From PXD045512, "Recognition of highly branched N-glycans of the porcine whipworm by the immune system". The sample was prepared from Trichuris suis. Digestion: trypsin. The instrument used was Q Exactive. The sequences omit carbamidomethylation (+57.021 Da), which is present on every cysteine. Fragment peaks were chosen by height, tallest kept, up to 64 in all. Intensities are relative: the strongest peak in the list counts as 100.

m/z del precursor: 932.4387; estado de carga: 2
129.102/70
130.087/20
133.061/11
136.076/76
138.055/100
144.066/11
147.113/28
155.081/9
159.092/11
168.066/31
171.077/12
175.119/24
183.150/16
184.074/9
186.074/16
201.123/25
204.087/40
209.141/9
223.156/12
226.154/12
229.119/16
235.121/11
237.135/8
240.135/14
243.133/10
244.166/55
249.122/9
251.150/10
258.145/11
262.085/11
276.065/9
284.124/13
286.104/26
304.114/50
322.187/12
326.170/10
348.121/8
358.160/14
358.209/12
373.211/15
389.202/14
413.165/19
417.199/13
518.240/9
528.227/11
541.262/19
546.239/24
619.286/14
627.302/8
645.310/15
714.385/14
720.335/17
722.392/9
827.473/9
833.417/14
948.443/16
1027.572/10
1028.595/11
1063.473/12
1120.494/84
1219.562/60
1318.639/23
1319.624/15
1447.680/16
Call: STDIQ[Deamidated]VVGDDLTCTNPK
How sure: very high, 99%
Molecular formula: C76H126N20O32S
Calculated monoisotopic mass: 1862.8568 Da
Mass error: +3.3 ppm
Intensity explained: 53%
Backbone bonds with an ion: 13 of 16
Residues the ladder does not order: S1-D3, C13-T14
Peak identities:
y_1-H2O 129.102
y_1-NH3 130.087
y_1 147.113
b_2-H2O 171.077
internal-DI-CO 201.123
y_2-H2O 226.154
internal-DI 229.119
internal-IQ[Deamidated] 243.133
y_2 244.166
internal-TC 262.085
b_3-H2O 286.104
b_3 304.114
internal-DIQ[Deamidated] 358.160
y_3 358.209
a_4 389.202
b_4 417.199
b_5-H2O 528.227
b_5 546.239
y_5 619.286
b_6-H2O 627.302
b_6 645.310
y_6 720.335
y_7 833.417
y_8 948.443
y_9 1063.473
y_10 1120.494
y_11 1219.562
y_12 1318.639
y_13 1447.680